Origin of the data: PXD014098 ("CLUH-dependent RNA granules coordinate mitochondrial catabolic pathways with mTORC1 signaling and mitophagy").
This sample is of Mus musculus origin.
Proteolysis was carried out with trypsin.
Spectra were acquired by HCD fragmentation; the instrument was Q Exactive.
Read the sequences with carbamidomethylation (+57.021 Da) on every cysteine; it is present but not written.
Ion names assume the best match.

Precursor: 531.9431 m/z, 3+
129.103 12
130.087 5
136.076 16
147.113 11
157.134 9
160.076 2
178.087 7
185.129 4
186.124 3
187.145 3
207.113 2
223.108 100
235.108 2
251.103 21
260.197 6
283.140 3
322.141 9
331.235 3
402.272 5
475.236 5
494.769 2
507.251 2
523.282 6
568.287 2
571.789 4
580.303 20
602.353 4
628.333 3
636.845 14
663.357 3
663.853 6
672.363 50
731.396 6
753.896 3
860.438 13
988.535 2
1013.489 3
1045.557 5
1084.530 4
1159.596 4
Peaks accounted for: 129.103 -> y1-H2O, 130.087 -> y1-NH3, 136.076 -> imm Y, 147.113 -> y1, 157.134 -> internal-AL-CO, 185.129 -> internal-AL, 186.124 -> internal-GK, 207.113 -> internal-YA-CO, 223.108 -> a2, 235.108 -> internal-YA, 251.103 -> b2, 260.197 -> y2, 322.141 -> b3, 331.235 -> y3, 402.272 -> y4, 494.769 -> y9++, 523.282 -> y10++, 571.789 -> y11-NH3++, 580.303 -> y11++, 602.353 -> y6, 628.333 -> y12-NH3++, 636.845 -> y12++, 663.357 -> y13-H2O++, 663.853 -> y13-NH3++, 672.363 -> y13++, 731.396 -> y7, 753.896 -> y14++, 860.438 -> y8, 988.535 -> y9, 1045.557 -> y10, 1159.596 -> y11
Top hit: SYALNGKEEAEAALK [confident]
PTMs: none; Elemental formula: C69H112N18O25; Matched intensity: 92%; Bond coverage: 13 of 14; Protein match: Regulator of microtubule dynamics protein 3 (Rmdn3, Q3UJU9); Residues: 300-314; Neutral mass: 1592.807 Da